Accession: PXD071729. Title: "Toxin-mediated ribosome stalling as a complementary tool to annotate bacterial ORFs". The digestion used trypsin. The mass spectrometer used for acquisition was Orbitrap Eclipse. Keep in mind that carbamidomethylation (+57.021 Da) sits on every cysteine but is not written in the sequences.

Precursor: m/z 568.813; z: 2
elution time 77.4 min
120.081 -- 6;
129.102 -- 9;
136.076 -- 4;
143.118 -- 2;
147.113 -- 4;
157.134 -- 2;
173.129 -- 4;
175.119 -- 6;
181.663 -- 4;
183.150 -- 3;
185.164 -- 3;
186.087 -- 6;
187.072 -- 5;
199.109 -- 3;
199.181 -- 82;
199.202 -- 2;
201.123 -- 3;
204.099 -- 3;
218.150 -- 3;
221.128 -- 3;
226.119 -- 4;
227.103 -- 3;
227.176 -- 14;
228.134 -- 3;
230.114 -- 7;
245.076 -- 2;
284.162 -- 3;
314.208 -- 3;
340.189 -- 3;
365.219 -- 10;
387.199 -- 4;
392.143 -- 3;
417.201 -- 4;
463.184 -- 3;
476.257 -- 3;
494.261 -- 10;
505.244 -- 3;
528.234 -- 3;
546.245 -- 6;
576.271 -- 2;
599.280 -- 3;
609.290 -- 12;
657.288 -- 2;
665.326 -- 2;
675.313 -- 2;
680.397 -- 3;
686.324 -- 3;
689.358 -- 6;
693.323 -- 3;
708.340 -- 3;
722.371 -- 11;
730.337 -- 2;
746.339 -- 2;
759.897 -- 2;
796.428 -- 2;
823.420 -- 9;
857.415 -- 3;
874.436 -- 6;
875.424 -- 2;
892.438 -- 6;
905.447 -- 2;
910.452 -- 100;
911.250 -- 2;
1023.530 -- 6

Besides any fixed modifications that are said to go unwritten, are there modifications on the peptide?
Nope.

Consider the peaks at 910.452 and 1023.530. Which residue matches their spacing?
The distance between the peaks is 113.078, which fits the residue mass of leucine or isoleucine (L/I), 113.084.

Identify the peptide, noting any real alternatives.
1. LISTIDEFAK [99%]

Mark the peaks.
- 120.08: immonium F
- 129.10: y1-H2O+
- 147.11: y1+
- 199.18: a2+
- 201.12: y2-NH3+
- 218.15: y2+
- 227.18: b2+
- 245.08: DE internal
- 314.21: b3+
- 365.22: y3+
- 392.14: DEF internal
- 417.20: STID internal
- 463.18: DEFA internal
- 494.26: y4+
- 609.29: y5+
- 722.37: y6+
- 823.42: y7+
- 892.44: y8-H2O+
- 910.45: y8+
- 1023.53: y9+

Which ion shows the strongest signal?
Identity of m/z 910.452: y8+ - the last 8 residues (STIDEFAK), charge 1+.

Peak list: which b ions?
b2 and b3.

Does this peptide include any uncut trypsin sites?
No missed sites.